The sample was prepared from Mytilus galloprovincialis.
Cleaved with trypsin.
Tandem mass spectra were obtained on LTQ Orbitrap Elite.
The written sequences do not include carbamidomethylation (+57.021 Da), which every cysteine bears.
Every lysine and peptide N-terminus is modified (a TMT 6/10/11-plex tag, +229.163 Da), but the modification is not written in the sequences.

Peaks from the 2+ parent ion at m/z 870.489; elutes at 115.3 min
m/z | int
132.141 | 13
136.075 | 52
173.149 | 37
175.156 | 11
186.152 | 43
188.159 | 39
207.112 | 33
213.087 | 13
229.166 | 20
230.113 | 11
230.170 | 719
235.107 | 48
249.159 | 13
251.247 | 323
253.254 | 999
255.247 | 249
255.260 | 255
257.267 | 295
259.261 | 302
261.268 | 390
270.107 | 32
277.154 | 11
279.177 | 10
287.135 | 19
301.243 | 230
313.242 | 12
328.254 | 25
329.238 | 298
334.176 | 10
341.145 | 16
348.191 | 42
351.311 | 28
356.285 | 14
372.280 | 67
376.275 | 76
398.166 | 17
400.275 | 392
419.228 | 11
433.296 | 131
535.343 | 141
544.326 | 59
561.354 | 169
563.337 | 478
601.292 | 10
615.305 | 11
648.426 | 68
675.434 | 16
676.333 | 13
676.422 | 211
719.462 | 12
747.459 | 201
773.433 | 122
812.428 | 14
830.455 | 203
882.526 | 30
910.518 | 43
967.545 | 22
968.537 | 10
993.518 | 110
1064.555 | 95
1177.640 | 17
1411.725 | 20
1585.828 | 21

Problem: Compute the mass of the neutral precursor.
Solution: By the relation M = (m/z − 1.00728) × 2, M is 1738.963 Da.

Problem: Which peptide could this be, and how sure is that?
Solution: VAYIAYGPDQGK
P(correct): 99%

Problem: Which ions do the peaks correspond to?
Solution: 376.275: y1 +K, 433.296: y2 +G, 561.354: y3 +Q, 773.433: y5 +PD, 830.455: y6 +G, 993.518: y7 +Y, 1064.555: y8 +A, 1177.640: y9 +I, 329.238: b1 +V, 400.275: b2 +A, 563.337: b3 +Y, 676.422: b4 +I, 747.459: b5 +A, 910.518: b6 +Y, 967.545: b7 +G, 544.326: y3-17, 301.243: a1, 372.280: a2, 535.343: a3, 648.426: a4, 719.462: a5, 882.526: a6, 207.112: internal AY-28, 213.087: internal PD, 235.107: internal AY, 249.159: internal YI-28, 270.107: internal GPD, 277.154: internal YI, 341.145: internal PDQ, 348.191: internal AYI, 398.166: internal GPDQ, 419.228: internal AYIA, 136.075: imm(Y), 230.170: whole tag

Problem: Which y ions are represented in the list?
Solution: y1, y2, y3, y5, y6, y7, y8 and y9.

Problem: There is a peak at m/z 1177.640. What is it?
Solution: You are looking at y9 at m/z 1177.640, which corresponds to the last 9 residues (IAYGPDQGK), charge 1+.

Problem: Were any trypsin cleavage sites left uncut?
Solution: No.

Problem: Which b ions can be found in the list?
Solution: b1, b2, b3, b4, b5, b6 and b7.